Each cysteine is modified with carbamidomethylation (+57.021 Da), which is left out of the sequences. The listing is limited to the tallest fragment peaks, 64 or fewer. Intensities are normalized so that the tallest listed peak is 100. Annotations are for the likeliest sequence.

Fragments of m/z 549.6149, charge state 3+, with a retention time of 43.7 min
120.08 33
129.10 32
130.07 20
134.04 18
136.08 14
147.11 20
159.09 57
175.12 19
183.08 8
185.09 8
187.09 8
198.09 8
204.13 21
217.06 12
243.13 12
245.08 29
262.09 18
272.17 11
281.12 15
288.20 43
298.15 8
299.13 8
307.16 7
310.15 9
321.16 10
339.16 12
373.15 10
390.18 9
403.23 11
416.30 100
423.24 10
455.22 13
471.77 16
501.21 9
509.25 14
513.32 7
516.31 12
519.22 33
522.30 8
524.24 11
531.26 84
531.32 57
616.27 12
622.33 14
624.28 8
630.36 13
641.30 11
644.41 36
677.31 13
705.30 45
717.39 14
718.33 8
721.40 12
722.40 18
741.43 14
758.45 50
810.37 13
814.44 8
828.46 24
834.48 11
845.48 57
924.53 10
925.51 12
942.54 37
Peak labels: y1 (147.11), y3 (416.30), y4 (531.32), y5 (644.41), y6 (758.45), y7 (845.48), y8 (942.54), y8^2+ (471.77), b2 (262.09), b3 (390.18), b4 (519.22), b5 (705.30), b10^2+ (616.27), y1-18 (129.10), y4-18 (513.32), y6-17 (741.43), y7-17 (828.46), y8-18 (924.53), y8-17 (925.51), b2-64 (198.09), b3-17 (373.15), b4-64 (455.22), b4-18 (501.21), b5-64 (641.30), a5 (677.31), internal-PS (185.09), internal-PSN-18 (281.12), internal-PSN (299.13), imm(W) (159.09)
Best candidate: M[Oxidation]NKEWPSNLDLRK - 99%
Mods: oxidation on M1
Elemental formula: C71H115N21O22S
Calculated mass: 1645.8246 Da
Share of listed intensity explained: 57%
Protein match: Carbamoyl-phosphate synthase [ammonia], mitochondrial (CPS1, P31327)
Protein's organism: Homo sapiens
Neutral mass: 1645.823 Da
Stretches of unproven order: M1-N2, L11-R12

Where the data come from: Derived from Homo sapiens. Conditions of this sample: clinical group: histologically normal; time: fetal; material: liver; extract: basic reversed-phase peptide fractionation; method: basic reversed-phase fractionation, LTQ Orbitrap Elite; fraction: 09. Fragmentation was carried out by HCD.